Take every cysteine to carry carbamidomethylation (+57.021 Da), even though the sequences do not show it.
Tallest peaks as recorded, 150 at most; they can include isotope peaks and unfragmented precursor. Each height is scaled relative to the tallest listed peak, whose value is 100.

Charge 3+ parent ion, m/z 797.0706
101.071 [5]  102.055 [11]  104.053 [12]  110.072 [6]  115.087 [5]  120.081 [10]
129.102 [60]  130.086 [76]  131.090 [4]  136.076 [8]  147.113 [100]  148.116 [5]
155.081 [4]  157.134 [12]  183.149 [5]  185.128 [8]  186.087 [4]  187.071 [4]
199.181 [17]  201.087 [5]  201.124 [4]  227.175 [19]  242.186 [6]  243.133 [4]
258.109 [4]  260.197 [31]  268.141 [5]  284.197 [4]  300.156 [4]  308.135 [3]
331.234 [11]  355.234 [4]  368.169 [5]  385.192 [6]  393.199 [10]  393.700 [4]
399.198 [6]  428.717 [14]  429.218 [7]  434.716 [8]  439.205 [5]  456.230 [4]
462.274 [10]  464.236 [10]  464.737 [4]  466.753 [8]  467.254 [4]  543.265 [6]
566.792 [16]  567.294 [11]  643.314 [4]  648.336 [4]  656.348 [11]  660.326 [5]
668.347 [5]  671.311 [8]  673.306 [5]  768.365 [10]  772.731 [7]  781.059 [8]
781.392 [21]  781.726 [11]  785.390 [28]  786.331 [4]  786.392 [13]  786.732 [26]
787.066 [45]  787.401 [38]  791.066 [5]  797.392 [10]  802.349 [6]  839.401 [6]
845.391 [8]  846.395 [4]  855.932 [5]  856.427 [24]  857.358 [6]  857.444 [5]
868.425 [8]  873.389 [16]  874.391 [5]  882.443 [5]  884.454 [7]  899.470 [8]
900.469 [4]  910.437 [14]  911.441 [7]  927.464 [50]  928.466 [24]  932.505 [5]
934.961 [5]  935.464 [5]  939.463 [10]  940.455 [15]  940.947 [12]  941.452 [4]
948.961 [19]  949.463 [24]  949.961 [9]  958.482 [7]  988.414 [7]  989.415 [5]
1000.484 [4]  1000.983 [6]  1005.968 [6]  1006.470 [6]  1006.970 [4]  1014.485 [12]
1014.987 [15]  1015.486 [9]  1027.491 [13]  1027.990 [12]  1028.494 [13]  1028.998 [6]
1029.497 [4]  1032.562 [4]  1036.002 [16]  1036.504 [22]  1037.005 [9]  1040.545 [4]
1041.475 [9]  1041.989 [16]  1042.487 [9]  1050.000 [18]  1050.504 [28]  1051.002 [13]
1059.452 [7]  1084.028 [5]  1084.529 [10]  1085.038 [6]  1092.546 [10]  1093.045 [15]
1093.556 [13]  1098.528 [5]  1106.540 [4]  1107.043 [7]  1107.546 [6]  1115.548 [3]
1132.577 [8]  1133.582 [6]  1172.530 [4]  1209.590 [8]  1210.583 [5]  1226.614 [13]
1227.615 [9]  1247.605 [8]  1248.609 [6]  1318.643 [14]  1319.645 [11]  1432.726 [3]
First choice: KQCASLQAAIADAEQRGEMALK
Conf.: good, 90%
Also possible: nothing close
Precursor mass error: +0.4 ppm; Backbone bonds with an ion: 10 of 21; Observed mass: 2388.190 Da; Stretches of unproven order: K1-A9, A13-E14, Q15-R16, G17-E18
Identified fragments: [(147.113, "y1 +K"), (260.197, "y2 +L"), (331.234, "y3 +A"), (462.274, "y4 +M"), (648.336, "y6 +GE"), (932.505, "y8 +QR"), (466.753, "y8++"), (1132.577, "y10 +AE"), (566.792, "y10++"), (1247.605, "y11 +D"), (1318.643, "y12 +A"), (958.482, "b9"), (129.102, "y1-H2O"), (130.086, "y1-NH3"), (242.186, "y2-H2O"), (1115.548, "y10-NH3"), (899.470, "y17-NH3++"), (120.081, "b2-H2O++"), (791.066, "precursor-H2O+++"), (258.109, "internal ADA"), (300.156, "internal IAD"), (101.071, "imm Q"), (102.055, "imm E"), (104.053, "imm M"), (131.090, "y1-NH3 M+1"), (148.116, "y1 M+1"), (467.254, "y8++ M+1"), (567.294, "y10++ M+1"), (1133.582, "y10 M+1"), (1248.609, "y11 M+1"), (1319.645, "y12 M+1")]

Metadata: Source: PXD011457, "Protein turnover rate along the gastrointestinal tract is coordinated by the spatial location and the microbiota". The sample was taken from Mus musculus. Recorded for this sample: fraction: SAX fraction pH 3. Protease for the digest: trypsin. Acquired with HCD fragmentation.